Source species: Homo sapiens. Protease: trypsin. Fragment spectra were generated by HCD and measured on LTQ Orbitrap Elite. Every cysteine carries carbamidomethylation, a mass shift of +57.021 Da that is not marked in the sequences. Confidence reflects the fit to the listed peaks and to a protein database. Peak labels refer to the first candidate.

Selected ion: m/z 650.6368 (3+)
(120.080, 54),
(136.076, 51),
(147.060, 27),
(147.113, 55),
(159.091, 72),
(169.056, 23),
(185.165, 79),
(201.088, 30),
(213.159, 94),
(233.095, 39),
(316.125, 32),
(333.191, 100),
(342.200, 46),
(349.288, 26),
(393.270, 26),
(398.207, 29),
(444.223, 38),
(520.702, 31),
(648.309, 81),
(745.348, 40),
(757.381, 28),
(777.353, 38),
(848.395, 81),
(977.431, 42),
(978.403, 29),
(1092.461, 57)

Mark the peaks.
147.113,y1
333.191,y2
648.309,y4
777.353,y5
848.395,y6
977.431,y7
1092.461,y8
213.159,b2
342.200,b3
745.348,b7
444.223,y3-H2O
185.165,a2
201.088,internal-EA
233.095,internal-MT
316.125,internal-EW
159.091,W immonium

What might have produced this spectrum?
VLEMTGNIDEAEWEWK
Match confidence: very high
Lower-ranked matches: none close

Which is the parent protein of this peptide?
Cholinesterase (BCHE, P06276), residues 557 to 572.

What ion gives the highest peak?
At m/z 333.191: y2, corresponding to the last 2 residues (WK), charge 1+.

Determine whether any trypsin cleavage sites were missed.
There are none.